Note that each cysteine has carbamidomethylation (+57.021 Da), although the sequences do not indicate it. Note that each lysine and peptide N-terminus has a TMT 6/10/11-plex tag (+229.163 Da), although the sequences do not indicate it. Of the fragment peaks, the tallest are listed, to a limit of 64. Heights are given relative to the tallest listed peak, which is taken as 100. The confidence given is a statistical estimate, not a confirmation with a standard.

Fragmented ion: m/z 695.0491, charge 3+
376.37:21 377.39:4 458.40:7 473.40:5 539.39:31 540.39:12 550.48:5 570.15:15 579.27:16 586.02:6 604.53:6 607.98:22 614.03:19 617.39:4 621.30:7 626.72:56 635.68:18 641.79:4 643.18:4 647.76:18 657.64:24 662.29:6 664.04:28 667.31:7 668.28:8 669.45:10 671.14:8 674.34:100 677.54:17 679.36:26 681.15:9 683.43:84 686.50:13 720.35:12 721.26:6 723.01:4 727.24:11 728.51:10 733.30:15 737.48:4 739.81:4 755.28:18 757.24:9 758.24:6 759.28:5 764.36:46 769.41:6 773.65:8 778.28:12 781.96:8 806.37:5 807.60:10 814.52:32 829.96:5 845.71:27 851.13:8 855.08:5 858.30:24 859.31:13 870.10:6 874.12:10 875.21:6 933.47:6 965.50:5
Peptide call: LEGEVTPNSLSTSYK
Estimated probability: 0.99
Mods: only the fixed ones
Formula: C86[13C]8H153N19[15N]2O31
Intensity explained: 19%
Labelled peaks: y1 at 376.37, y2 at 539.39, y5 at 814.52, y10²⁺ at 664.04, y12²⁺ at 778.28, b10²⁺ at 635.68, b14-H2O²⁺ at 845.71, y1 13C at 377.39, y2 13C at 540.39

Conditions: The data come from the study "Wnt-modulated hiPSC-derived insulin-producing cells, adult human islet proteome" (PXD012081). The sample analysed here came from Homo sapiens. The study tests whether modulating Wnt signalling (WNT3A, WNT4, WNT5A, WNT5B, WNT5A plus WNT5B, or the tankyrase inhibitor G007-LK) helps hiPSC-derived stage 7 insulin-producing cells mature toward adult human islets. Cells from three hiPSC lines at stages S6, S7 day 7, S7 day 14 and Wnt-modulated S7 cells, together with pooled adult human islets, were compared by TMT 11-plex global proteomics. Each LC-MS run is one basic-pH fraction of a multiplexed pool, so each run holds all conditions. The sample: run type: fraction series; material: hiPSC-derived pancreatic endocrine cells and adult pancreatic islets (mixed in TMT pool); extract: basic pH reversed-phase peptide fraction. The protein sample was treated with trypsin for digestion. The mass spectrometer used was Orbitrap Fusion, with CID as the fragmentation method. Fragment m/z values are accurate only to about 0.5.